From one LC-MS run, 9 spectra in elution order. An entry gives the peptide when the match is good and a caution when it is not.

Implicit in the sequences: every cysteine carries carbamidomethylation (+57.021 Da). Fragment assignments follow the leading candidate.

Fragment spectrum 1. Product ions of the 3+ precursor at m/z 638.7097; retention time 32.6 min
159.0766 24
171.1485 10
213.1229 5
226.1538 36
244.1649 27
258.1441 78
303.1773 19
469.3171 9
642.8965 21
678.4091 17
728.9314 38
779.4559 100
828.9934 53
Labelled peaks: 244.16 y2, 469.32 y4, 642.90 y11^2, 678.41 y12^2, 728.93 y13^2, 779.46 y14^2, 828.99 y15^2, 159.08 b2, 258.14 b3, 226.15 y2-H2O
Candidate peptides: {"SAVVTTAPKPHKVEPKPK": "90%"}

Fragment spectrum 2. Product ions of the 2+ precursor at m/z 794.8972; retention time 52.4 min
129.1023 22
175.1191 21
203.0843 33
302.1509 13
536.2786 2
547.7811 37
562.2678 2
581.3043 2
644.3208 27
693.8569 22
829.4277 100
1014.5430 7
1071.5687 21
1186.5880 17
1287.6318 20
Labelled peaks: 175.12 y1, 562.27 y4, 829.43 y7, 1014.54 y9, 1071.57 y10, 536.28 y10^2, 1186.59 y11, 1287.63 y12, 644.32 y12^2, 693.86 y13^2, 203.08 b2, 302.15 b3
Candidate peptides: {"MAVTDGGKPAVSHYR": "99%"}

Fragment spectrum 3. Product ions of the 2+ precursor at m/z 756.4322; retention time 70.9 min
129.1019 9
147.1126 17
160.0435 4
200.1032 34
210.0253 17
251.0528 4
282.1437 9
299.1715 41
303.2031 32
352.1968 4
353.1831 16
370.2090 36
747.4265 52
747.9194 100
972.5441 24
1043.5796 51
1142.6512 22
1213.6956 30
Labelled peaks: 147.11 y1, 303.20 y3, 972.54 y9, 1043.58 y10, 1142.65 y11, 1213.70 y12, 200.10 b2, 299.17 b3, 370.21 b4, 129.10 y1-H2O, 282.14 b3-NH3, 352.20 b4-H2O, 353.18 b4-NH3, 747.43 p-H2O^2, 747.92 p-NH3^2
Candidate peptides: {"QAVAVANKVVNDGVK": "99%"}

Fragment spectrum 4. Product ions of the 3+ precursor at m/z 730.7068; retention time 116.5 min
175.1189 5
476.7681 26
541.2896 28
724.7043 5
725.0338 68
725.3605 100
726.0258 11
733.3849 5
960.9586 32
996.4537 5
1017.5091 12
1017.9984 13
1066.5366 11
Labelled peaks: 175.12 y1, 996.45 y9, 960.96 y18^2, 1017.51 y19^2, 476.77 b9^2, 541.29 b10^2, 733.38 b14^2, 724.70 p-H2O^3, 725.03 p-NH3^3
Candidate peptides: {"RLPLGGSRDEIAAEGVACYR": "45%", "RLPIGGSRDEIAAEGVACYR": "45%"}

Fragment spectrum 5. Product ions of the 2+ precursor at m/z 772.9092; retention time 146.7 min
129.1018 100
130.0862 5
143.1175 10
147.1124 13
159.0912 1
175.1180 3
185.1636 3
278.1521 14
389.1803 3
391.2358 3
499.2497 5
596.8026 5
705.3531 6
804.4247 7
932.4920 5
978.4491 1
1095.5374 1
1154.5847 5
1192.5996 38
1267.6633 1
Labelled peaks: 147.11 y1, 278.15 y2, 391.24 y3, 705.35 y6, 804.42 y7, 932.49 y8, 1095.54 y9, 1192.60 y10, 596.80 y10^2, 1154.58 b10, 1267.66 b11, 129.10 y1-H2O, 130.09 y1-NH3, 389.18 int. PYQ
Candidate peptides: {"(-17.03)-QLKPYQVNAELMK": "99%"}

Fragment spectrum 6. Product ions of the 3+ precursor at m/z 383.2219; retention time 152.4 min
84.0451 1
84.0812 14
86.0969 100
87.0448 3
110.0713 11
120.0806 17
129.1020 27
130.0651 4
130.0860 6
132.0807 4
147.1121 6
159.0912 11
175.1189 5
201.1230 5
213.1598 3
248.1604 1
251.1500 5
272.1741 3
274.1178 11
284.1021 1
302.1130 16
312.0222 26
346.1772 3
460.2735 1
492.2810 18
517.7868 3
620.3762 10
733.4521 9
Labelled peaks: 147.11 y1, 248.16 y2, 492.28 y4, 620.38 y5, 460.27 y7^2, 517.79 y8^2, 129.10 y1-H2O, 130.09 y1-NH3, 201.12 a2, 274.12 int. DW-CO, 302.11 int. DW, 346.18 int. PFT, 84.08 immonium K-NH3, 86.10 immonium L/I, 120.08 immonium F, 159.09 immonium W
Candidate peptides: {"IDWIKPFTK": "50%", "LDWIKPFTK": "50%"}

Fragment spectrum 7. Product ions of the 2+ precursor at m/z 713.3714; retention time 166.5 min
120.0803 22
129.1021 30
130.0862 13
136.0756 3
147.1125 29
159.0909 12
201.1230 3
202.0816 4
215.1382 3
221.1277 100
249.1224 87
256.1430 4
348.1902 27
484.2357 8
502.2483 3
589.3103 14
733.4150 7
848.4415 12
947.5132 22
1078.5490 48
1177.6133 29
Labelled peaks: 147.11 y1, 733.42 y5, 848.44 y6, 947.51 y7, 1078.55 y8, 1177.61 y9, 589.31 y9^2, 249.12 b2, 348.19 b3, 129.10 y1-H2O, 130.09 y1-NH3, 221.13 a2, 120.08 immonium F, 159.09 immonium W
Candidate peptides: {"TFVMVDRPFWK": "99%"}

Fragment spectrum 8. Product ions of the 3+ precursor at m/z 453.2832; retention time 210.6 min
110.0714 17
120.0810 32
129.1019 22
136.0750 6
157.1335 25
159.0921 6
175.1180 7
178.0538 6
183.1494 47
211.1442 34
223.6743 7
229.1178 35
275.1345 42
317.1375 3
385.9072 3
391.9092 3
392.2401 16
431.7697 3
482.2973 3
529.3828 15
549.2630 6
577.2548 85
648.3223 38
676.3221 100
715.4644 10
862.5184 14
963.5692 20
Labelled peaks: 175.12 y1, 529.38 y4, 715.46 y5, 862.52 y6, 431.77 y6^2, 963.57 y7, 482.30 y7^2, 391.91 y9^3, 157.13 a2, 120.08 immonium F, 159.09 immonium W
Candidate peptides: {"LAPLTFWILKR": "98%"}

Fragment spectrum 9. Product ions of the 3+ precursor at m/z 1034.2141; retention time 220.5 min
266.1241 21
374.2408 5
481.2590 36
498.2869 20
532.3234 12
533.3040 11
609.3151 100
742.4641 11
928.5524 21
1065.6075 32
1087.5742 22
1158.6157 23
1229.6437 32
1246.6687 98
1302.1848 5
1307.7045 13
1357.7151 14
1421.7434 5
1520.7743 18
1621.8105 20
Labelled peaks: 374.24 y3, 928.55 y8, 1065.61 y9, 533.30 y9^2, 1246.67 y23^2, 481.26 b4, 609.32 b5, 1302.18 y24-NH3^2, 266.12 int. HQ
Candidate peptides: {"VMIHQPLGGFQGQATDIEIHAQEILNIK": "60%"}

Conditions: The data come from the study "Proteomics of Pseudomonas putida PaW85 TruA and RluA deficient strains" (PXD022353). The sample is from Pseudomonas putida KT2440. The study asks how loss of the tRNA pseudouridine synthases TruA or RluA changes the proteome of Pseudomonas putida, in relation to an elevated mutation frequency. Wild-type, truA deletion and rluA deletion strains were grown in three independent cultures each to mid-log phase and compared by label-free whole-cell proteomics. Sample conditions: strain: PaW85 (KT2440 isogenic); material: whole cells; genotype: wild type; medium: M9 glucose + casamino acids; time: mid-log phase. enzyme=trypsin. The spectra were recorded on LTQ Orbitrap XL.